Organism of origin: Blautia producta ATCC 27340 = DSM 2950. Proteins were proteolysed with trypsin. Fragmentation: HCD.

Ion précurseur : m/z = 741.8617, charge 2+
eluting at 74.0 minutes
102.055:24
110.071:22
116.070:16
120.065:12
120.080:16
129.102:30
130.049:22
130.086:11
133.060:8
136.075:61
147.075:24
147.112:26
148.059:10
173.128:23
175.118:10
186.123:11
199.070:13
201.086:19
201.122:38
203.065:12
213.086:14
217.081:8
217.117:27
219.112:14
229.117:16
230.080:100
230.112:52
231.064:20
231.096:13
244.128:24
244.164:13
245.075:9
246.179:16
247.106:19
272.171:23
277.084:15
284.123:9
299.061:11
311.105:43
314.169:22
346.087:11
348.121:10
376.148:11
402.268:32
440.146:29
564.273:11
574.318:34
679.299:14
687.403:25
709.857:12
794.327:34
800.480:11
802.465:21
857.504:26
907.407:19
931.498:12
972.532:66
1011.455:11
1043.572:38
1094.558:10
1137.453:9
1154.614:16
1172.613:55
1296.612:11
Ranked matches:
1) YM(+15.99)EAN(+0.98)GLLGN(+0.98)GVVK [99%]
Mods: oxidation on M2, deamidation on N5 and deamidation on N10; Formula: C64H103N15O23S; Theoretical neutral mass: 1481.7072 Da; Intensity explained: 42%; Bond coverage: 10 of 13; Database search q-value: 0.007; Source protein: Uncharacterized protein (GXM18_17990, A0ABX6JAQ5); Species: Blautia producta; Precursor neutral mass: 1481.709 Da
Explained peaks: {"imm E": 102.055, "y1-18": 129.102, "y1-17": 130.086, "imm Y": 136.075, "y1": 147.112, "y2": 246.179, "b2-64": 247.106, "b2": 311.105, "int(M(+15.99)EA)": 348.121, "b3-64": 376.148, "y4": 402.268, "b3": 440.146, "y6": 574.318, "y7": 687.403, "p-64^2+": 709.857, "y8": 800.480, "y9": 857.504, "y10": 972.532, "y11": 1043.572, "y12-18": 1154.614, "y12": 1172.613}